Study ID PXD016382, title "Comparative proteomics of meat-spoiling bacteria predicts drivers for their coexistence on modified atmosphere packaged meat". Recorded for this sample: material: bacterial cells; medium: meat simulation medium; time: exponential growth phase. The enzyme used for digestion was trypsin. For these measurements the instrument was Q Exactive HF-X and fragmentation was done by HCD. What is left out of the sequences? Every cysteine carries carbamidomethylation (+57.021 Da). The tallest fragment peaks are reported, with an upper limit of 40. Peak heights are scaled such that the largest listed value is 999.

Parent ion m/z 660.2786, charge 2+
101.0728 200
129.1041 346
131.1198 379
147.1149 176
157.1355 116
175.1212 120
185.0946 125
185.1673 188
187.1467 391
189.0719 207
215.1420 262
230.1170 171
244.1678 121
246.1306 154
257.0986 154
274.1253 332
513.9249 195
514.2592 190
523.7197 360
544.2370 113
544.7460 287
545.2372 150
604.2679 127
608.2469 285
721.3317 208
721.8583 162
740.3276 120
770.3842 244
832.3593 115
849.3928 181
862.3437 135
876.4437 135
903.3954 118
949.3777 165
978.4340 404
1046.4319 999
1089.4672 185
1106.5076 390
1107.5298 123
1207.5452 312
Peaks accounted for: 175.12 -> y1+, 246.13 -> a2+, 274.13 -> b2+, 523.72 -> y8++, 862.34 -> y6+, 949.38 -> y7+, 1046.43 -> y8+
Peptide call: ICPSCGYCFR
Match probability: 90%
Modifications: only the fixed ones
Molecular formula: C55H82N16O16S3
Theoretical neutral mass: 1318.5257 Da
Precursor mass error: +12.8 ppm
Intensity explained: 25%
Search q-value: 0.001
Protein match: Acetyl-coenzyme A carboxylase carboxyl transferase subunit beta (accD, A0AAW9K127)
Location: 54-63